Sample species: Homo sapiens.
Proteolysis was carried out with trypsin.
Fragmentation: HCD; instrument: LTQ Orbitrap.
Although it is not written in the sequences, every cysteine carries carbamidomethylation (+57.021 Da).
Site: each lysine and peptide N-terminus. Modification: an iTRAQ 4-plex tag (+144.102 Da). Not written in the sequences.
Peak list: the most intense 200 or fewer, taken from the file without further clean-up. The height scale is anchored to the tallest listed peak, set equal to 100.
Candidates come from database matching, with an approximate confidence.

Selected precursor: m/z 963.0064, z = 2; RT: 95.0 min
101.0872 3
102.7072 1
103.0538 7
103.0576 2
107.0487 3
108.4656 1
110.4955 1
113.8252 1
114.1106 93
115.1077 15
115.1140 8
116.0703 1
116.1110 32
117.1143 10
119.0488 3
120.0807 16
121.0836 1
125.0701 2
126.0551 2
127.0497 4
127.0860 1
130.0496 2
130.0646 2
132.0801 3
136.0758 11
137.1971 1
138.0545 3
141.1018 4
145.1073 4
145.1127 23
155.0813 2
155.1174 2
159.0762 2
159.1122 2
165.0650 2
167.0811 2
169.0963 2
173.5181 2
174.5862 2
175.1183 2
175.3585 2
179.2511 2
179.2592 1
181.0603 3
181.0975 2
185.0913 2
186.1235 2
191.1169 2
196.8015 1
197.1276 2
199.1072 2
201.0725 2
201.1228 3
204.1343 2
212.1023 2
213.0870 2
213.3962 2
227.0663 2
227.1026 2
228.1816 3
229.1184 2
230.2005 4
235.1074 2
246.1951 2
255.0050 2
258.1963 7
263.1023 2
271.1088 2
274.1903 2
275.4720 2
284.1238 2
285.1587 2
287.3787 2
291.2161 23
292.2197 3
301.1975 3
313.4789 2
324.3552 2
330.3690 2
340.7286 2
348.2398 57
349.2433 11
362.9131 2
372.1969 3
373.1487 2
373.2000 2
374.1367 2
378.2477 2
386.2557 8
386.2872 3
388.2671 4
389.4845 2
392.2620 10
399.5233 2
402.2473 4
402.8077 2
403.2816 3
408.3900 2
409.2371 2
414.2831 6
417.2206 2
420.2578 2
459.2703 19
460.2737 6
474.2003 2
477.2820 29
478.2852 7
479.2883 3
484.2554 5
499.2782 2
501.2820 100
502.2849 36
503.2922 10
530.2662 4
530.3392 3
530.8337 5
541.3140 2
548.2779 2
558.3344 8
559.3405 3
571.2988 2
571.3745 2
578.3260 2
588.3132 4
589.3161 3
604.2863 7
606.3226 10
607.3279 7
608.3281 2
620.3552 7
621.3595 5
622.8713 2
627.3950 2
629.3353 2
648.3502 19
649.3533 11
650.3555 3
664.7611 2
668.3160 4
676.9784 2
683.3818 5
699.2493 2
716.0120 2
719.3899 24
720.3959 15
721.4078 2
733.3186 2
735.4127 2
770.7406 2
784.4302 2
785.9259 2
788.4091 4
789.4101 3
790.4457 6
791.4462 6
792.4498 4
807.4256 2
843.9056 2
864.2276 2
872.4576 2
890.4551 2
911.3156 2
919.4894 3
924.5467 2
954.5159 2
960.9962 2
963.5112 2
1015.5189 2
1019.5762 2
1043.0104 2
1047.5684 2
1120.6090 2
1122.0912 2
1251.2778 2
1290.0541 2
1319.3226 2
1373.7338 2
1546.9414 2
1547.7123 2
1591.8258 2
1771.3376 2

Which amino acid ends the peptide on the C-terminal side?
Lysine, written K.

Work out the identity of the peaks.
y1 +K (291.2161); y2 +G (348.2398); y3 +E (477.2820); y4 +E (606.3226); y6 +AL (790.4457); y7 +E (919.4894); b1 +L (258.1963); b2 +Q (386.2557); b3 +D (501.2820); b4 +F (648.3502); b5 +A (719.3899); y1-NH3 (274.1903); y3-H2O (459.2703); y4-H2O (588.3132); b3-NH3 (484.2554); b6-H2O (788.4091); a1 (230.2005); a4 (620.3552); AS internal (159.0762); TV internal (201.1228); VE internal (229.1184); DF-CO internal (235.1074); DF internal (263.1023); F immonium (120.0807); reporter ion (114.1106); reporter ion (115.1077); reporter ion (115.1140); reporter ion (116.1110); reporter ion (117.1143); F immonium isotope (121.0836); y1 isotope (292.2197); y2 isotope (349.2433); y3-H2O isotope (460.2737); y3 isotope (478.2852); y3 2nd isotope (479.2883); b3 isotope (502.2849); b3 2nd isotope (503.2922); y4-H2O isotope (589.3161); y4 isotope (607.3279); y4 2nd isotope (608.3281); a4 isotope (621.3595); b4 isotope (649.3533); b4 2nd isotope (650.3555); b5 isotope (720.3959); b6-H2O isotope (789.4101); y6 isotope (791.4462); y6 2nd isotope (792.4498)

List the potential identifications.
LQDFASTVEALEEGK
Assignment confidence: 0.99
Alternative assignments: nothing close